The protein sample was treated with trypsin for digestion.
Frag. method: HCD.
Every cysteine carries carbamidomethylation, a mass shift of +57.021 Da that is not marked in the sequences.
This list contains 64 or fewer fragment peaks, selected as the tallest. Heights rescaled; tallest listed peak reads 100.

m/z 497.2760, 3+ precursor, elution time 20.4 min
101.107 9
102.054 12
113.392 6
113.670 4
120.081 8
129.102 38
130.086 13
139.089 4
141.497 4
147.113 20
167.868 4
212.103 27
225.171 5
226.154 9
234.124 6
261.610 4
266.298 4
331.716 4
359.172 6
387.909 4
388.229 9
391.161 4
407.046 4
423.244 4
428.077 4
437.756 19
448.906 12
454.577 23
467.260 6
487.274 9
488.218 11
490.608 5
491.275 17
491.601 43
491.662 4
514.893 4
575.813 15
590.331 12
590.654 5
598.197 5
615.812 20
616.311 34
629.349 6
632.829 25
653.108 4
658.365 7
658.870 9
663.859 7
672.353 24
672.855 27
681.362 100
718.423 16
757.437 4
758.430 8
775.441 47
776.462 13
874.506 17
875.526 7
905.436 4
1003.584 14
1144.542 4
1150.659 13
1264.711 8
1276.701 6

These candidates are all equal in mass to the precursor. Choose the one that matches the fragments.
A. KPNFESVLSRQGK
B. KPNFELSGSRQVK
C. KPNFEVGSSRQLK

C, KPNFEVGSSRQLK.

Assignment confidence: secure, 99%
Annotation: 101.107 -> a1, 102.054 -> imm E, 120.081 -> imm F, 129.102 -> y1-H2O, 130.086 -> y1-NH3, 147.113 -> y1, 212.103 -> int. PN, 226.154 -> b2, 359.172 -> int. PNF, 388.229 -> y7++, 391.161 -> int. NFE, 437.756 -> y8++, 454.577 -> y12+++, 487.274 -> b4, 491.275 -> precursor-H2O+++, 491.601 -> precursor-NH3+++, 575.813 -> y10++, 615.812 -> b11++, 616.311 -> b5, 632.829 -> y11++, 672.353 -> b12++, 672.855 -> y12-NH3++, 681.362 -> y12++, 718.423 -> y6, 757.437 -> y7-H2O, 758.430 -> y7-NH3, 775.441 -> y7, 874.506 -> y8